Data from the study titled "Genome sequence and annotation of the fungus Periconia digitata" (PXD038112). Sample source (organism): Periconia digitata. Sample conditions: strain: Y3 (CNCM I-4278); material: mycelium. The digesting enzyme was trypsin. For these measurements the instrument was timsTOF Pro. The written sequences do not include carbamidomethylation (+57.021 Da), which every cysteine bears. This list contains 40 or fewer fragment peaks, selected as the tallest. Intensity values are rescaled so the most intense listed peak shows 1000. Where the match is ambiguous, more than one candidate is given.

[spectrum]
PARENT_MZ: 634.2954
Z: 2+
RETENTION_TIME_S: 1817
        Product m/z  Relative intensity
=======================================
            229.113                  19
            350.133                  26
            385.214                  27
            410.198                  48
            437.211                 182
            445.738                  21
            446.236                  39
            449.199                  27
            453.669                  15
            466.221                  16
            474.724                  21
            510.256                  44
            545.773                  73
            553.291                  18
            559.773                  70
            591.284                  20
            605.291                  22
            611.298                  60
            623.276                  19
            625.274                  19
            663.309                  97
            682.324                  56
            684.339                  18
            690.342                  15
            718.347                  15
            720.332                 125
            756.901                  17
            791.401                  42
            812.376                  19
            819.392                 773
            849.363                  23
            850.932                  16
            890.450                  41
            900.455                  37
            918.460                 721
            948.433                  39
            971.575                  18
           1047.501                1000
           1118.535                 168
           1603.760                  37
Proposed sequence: DIHAPEGVVEAM (confidence 0.99)
Chemical formula: C54H86N14O19S
Mass error: -12.0 ppm
Matched intensity: 84%
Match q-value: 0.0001
Taxon: Periconia digitata
Order taken from the database: D1-I2, H3-A4, P5-E6
Assigned peaks: y3 at 350.133 | y4 at 449.199 | y6 at 605.291 | b2 at 229.113 | b4 at 437.211 | b6 at 663.309 | b7 at 720.332 | b8 at 819.392 | b8(2+) at 410.198 | b9 at 918.460 | b10 at 1047.501 | b11 at 1118.535 | b11(2+) at 559.773 | b9-H2O at 900.455 | a8 at 791.401 | internal PEGVVE at 611.298